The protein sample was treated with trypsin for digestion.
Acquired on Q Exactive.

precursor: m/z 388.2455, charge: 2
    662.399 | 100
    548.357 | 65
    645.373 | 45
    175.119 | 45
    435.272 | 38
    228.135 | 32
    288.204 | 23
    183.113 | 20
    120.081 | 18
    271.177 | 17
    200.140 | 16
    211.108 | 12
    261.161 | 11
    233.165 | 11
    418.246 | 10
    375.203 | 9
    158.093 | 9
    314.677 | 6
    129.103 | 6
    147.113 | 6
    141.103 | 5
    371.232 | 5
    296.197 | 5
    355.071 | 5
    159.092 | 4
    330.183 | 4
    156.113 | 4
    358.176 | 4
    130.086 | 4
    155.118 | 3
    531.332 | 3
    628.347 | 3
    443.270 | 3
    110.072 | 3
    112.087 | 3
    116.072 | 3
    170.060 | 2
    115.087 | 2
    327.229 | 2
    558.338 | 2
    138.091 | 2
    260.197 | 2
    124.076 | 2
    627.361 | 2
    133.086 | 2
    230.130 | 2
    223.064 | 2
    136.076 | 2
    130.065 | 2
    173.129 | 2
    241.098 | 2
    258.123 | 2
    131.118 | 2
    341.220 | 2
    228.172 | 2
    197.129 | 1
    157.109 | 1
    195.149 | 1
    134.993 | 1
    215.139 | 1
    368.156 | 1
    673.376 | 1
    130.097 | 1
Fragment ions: 175.119 = y1 +R; 288.204 = y2 +L; 435.272 = y3 +F; 548.357 = y4 +I; 228.135 = b3 +VAG; 341.220 = b4 +I; 157.109 = y1-H2O; 158.093 = y1-NH3; 271.177 = y2-NH3; 418.246 = y3-NH3; 531.332 = y4-NH3; 200.140 = a3; 233.165 = internal IF-CO; 261.161 = internal IF; 112.087 = immonium R-NH3; 120.081 = immonium F
Ranked matches:
#1 VAGIFLR | moderate, 80%